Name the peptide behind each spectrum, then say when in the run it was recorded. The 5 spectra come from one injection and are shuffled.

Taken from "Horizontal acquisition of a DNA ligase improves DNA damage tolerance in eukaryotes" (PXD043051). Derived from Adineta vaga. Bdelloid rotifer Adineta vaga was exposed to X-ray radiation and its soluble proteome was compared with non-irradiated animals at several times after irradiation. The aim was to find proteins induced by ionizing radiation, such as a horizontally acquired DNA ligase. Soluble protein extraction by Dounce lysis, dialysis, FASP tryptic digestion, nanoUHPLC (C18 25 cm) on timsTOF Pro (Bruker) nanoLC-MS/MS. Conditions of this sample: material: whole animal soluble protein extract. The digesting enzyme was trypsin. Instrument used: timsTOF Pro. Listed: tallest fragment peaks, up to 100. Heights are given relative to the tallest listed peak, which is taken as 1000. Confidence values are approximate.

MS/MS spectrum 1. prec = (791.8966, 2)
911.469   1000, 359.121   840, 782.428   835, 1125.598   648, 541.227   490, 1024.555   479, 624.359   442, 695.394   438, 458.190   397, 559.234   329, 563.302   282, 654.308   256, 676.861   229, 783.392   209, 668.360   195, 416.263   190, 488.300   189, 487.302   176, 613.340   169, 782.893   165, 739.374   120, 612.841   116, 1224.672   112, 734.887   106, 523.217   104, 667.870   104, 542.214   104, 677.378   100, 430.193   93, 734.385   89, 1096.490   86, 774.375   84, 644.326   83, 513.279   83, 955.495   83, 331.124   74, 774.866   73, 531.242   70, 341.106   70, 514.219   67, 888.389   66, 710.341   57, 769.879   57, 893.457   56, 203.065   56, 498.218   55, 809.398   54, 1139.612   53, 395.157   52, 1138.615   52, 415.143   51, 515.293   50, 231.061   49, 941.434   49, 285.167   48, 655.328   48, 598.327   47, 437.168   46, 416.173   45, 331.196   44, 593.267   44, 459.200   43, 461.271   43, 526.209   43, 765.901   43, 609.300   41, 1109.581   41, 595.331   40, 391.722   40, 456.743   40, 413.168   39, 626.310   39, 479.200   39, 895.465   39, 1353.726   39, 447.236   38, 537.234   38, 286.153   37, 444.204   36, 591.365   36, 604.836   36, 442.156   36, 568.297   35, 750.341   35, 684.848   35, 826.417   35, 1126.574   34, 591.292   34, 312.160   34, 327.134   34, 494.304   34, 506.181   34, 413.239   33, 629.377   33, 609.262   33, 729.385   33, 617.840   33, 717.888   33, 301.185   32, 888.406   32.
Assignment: DDQVTIESAHAIQR
Assignment confidence: 0.99
Assignments: 911.47 y8; 359.12 b3; 782.43 y7; 1125.60 y10; 541.23 b5-H2O; 1024.56 y9; 624.36 y5; 695.39 y6; 458.19 b4; 559.23 b5; 563.30 y10++; 654.31 b6-H2O; 676.86 y12++; 783.39 precursor-NH3++; 668.36 y12-NH3++; 416.26 y3; 487.30 y4; 613.34 y11++ isotope; 782.89 precursor-H2O++; 612.84 y11++; 1224.67 y11; 734.89 y13++ isotope; 667.87 y12-H2O++; 542.21 b5-NH3; 430.19 a4; 734.39 y13++; 1096.49 b10; 331.12 a3; 531.24 a5; 341.11 b3-H2O; 888.39 b8; 893.46 y8-H2O; 203.07 a2; 231.06 b2; 941.43 b9-H2O; 285.17 y2-H2O; 391.72 y7++; 447.24 y8-H2O++; 286.15 y2-NH3
Elution time: 37.8 minutes

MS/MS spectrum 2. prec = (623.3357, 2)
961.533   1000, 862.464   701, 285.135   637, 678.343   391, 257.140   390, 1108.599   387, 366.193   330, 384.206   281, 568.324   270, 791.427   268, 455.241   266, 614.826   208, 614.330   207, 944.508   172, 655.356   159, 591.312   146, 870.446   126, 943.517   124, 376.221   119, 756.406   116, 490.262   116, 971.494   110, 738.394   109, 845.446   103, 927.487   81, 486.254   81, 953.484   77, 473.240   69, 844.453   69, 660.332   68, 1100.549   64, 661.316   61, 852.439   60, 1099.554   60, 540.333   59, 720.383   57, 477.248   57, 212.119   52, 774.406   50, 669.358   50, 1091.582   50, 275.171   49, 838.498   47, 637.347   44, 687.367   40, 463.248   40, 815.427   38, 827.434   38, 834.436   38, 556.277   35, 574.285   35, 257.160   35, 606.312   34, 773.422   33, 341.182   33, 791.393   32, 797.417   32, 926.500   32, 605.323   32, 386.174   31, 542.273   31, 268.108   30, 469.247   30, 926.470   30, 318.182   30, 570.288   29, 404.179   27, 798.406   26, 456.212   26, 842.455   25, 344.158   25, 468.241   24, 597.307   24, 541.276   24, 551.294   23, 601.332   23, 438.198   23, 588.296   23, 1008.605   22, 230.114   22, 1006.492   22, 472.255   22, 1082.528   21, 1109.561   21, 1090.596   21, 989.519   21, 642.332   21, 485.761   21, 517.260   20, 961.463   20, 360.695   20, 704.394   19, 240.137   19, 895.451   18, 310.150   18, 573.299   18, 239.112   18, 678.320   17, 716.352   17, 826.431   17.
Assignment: HFVALSTNTQK
Assignment confidence: 0.99
Assignments: 961.53 y9; 862.46 y8; 285.14 b2; 678.34 y6; 257.14 a2; 1108.60 y10; 366.19 b3-H2O; 384.21 b3; 568.32 b5; 791.43 y7; 455.24 b4; 614.83 precursor-NH3++; 614.33 precursor-H2O++; 944.51 y9-NH3; 655.36 b6; 591.31 y5; 870.45 b8; 943.52 y9-H2O; 376.22 y3; 756.41 b7; 490.26 y4; 971.49 b9; 738.39 b7-H2O; 845.45 y8-NH3; 486.25 b9++; 953.48 b9-H2O; 473.24 y4-NH3; 844.45 y8-H2O; 660.33 y6-H2O; 1100.55 b10 isotope; 661.32 y6-NH3; 852.44 b8-H2O; 1099.55 b10; 540.33 a5; 477.25 b9-H2O++; 774.41 y7-NH3; 1091.58 y10-NH3; 275.17 y2; 637.35 b6-H2O; 574.29 y5-NH3; 257.16 y2-H2O; 773.42 y7-H2O; 318.18 FVA internal; 404.18 STNT internal; 842.46 a8; 344.16 NTQ internal; 541.28 b10-H2O++; 230.11 TQ internal; 472.26 y4-H2O; 1082.53 b10-NH3; 1090.60 y10-H2O; 573.30 y5-H2O
Elution time: 17.0 minutes

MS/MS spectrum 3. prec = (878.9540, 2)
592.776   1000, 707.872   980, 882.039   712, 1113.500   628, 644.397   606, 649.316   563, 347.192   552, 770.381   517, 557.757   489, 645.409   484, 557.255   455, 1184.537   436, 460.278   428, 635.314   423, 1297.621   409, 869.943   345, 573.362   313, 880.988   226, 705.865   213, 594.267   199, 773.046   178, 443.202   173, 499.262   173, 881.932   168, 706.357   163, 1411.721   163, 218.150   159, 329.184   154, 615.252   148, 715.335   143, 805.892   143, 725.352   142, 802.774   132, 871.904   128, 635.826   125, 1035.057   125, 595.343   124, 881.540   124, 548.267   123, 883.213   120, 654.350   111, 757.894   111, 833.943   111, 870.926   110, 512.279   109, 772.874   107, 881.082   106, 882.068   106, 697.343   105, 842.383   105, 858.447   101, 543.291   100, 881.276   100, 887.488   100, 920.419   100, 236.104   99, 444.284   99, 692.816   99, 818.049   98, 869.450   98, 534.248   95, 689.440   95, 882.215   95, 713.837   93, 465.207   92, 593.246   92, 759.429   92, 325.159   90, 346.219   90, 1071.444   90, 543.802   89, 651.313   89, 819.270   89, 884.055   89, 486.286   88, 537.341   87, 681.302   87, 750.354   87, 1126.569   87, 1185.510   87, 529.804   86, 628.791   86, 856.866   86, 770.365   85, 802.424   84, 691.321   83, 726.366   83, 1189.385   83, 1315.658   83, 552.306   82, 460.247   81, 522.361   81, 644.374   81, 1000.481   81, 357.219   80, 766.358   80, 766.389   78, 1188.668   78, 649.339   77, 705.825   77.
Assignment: INDRPEC(+57.02)LDALIEAK
Assignment confidence: 0.99
Assignments: 592.78 b10++; 707.87 y12++; 1113.50 b9; 644.40 y6; 649.32 b11++; 347.19 y3; 770.38 b13++; 557.76 b9++ isotope; 557.26 b9++; 1184.54 b10; 460.28 y4; 1297.62 b11; 869.94 precursor-H2O++; 573.36 y5; 705.87 b12++; 443.20 b7++; 499.26 b4; 218.15 y2; 329.18 y3-H2O; 805.89 b14++; 725.35 b6; 697.34 b12-NH3++; 759.43 y7
Elution time: 56.8 minutes

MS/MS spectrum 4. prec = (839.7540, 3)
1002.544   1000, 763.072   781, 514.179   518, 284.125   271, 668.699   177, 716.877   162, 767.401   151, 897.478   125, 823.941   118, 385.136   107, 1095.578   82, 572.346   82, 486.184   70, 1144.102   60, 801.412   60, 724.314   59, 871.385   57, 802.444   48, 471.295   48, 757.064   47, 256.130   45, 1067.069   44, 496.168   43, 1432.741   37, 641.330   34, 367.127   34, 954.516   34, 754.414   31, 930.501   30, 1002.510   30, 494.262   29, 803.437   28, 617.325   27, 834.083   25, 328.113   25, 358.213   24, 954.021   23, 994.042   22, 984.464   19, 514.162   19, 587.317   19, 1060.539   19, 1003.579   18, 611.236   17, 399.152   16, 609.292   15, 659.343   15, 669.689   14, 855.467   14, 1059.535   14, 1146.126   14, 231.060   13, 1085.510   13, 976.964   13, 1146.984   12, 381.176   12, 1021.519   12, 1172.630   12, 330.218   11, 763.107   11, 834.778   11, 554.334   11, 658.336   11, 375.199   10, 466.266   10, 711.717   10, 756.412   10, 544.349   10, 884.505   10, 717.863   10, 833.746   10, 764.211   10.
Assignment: DDPGEPLFLTPYLEQGKIEEAR
Assignment confidence: 0.99
Assignments: 1002.54 y17++; 763.07 y20+++; 514.18 b5; 284.13 PGE internal; 716.88 y12++; 767.40 y13++; 897.48 y15++; 823.94 y14++; 385.14 b4; 1095.58 y19++; 572.35 PLFLT internal; 486.18 a5; 1144.10 y20++; 801.41 y21+++; 724.31 b7; 871.39 b8; 802.44 y7; 471.30 PLFL internal; 1067.07 y18++; 496.17 b5-H2O; 1432.74 y12; 641.33 PGEPLF internal; 367.13 b4-H2O; 954.52 y16++ isotope; 930.50 y8; 494.26 PGEPL internal; 617.33 y5; 834.08 precursor-NH3+++; 328.11 b3; 358.21 PLF internal; 954.02 y16++; 994.04 y17-NH3++; 984.46 b9; 611.24 b6; 399.15 DPGE internal; 659.34 y11-H2O++; 1059.54 y9; 231.06 b2; 1085.51 b10; 381.18 PGEP internal; 1172.63 y10; 375.20 y3; 833.75 precursor-H2O+++
Elution time: 80.8 minutes

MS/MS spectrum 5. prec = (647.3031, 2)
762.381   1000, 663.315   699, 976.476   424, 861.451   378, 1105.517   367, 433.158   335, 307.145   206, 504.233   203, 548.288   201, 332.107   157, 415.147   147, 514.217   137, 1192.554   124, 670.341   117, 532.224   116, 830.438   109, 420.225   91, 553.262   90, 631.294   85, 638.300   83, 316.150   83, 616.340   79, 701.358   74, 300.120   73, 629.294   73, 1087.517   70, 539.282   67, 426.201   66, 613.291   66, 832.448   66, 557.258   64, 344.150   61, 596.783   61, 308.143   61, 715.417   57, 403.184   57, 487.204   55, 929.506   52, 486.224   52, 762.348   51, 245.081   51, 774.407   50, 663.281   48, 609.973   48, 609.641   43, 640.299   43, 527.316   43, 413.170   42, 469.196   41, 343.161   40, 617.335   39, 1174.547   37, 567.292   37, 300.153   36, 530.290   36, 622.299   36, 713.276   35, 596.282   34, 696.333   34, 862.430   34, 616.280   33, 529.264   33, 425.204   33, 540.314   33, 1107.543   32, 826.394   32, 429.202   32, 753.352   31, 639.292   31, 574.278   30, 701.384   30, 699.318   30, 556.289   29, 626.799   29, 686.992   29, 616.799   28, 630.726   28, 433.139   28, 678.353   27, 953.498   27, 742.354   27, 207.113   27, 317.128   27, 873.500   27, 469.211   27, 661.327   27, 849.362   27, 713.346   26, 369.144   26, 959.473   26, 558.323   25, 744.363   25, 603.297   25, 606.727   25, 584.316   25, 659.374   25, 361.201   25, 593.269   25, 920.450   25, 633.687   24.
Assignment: TSEDVVDQIC(+57.02)K
Assignment confidence: 0.99
Assignments: 762.38 y6; 663.32 y5; 976.48 y8; 861.45 y7; 1105.52 y9; 433.16 b4; 307.15 y2; 504.23 a5; 548.29 y4; 332.11 SED internal; 415.15 b4-H2O; 514.22 b5-H2O; 1192.55 y10; 532.22 b5; 420.23 y3; 553.26 y9++; 631.29 b6; 638.30 precursor-H2O++; 300.12 b3-H2O; 1087.52 y9-H2O; 613.29 b6-H2O; 596.78 y10++; 343.16 VDQ internal; 1174.55 y10-H2O; 744.36 y6-H2O; 603.30 a6
Elution time: 49.8 minutes